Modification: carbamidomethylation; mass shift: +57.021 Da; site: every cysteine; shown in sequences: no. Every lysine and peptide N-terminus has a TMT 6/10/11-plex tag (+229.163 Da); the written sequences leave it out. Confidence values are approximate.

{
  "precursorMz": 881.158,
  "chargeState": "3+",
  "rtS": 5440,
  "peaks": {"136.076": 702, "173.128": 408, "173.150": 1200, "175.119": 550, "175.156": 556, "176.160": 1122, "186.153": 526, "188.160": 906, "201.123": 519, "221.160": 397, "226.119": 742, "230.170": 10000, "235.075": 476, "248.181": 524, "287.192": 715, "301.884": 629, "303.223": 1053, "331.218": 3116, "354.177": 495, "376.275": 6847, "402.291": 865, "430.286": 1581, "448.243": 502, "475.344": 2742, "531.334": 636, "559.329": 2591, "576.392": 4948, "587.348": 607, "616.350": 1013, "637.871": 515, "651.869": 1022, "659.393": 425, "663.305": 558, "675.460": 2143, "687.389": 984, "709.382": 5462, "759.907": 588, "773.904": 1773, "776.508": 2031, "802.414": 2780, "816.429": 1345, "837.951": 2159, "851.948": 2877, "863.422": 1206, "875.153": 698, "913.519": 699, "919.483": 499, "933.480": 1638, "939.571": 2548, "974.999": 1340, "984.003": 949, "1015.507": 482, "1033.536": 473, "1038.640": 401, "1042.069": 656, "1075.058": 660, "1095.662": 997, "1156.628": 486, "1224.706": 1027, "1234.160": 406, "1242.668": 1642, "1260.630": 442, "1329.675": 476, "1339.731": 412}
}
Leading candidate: TVEGAEKEDEGVYTVTVK (prob. 99%)
Modifications: only the fixed ones
Elemental formula: C108[13C]12H196N23[15N]3O39
Backbone bonds with an ion: 17 of 17
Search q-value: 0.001
Protein: Myosin-binding protein C, cardiac-type (Mybpc3, O70468)
Location: 733-750
Taxon: Mus musculus
Specificity: one end was not made by the enzyme
Residues whose order the peaks leave open: none
Matched peaks: immonium Y = 136.076 | TV-CO internal = 173.128 | TV internal = 201.123 | intact tag = 230.170 | a1+ = 303.223 | b1+ = 331.218 | y1+ = 376.275 | a2+ = 402.291 | b2+ = 430.286 | y2+ = 475.344 | a3+ = 531.334 | b3+ = 559.329 | y3+ = 576.392 | b7++ = 587.348 | b4+ = 616.350 | b8++ = 651.869 | a5+ = 659.393 | y4+ = 675.460 | b5+ = 687.389 | b9++ = 709.382 | b10++ = 773.904 | y5+ = 776.508 | b11++ = 802.414 | b6+ = 816.429 | b12++ = 851.948 | prec-H2O+++ = 875.153 | y12++ = 913.519 | b13++ = 933.480 | y6+ = 939.571 | b14-H2O++ = 974.999 | b14++ = 984.003 | b15++ = 1033.536 | y7+ = 1038.640 | y15++ = 1042.069 | b16-H2O++ = 1075.058 | y8+ = 1095.662 | y9+ = 1224.706 | y10+ = 1339.731

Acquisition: Sample from Mus musculus. Sample conditions: material: heart; mixed conditions: sexes and strains or genotypes in one TMT set; fraction: 3. Peptides were generated by digestion with trypsin. The fragmentation method was HCD, and the measurements were made on Q Exactive HF.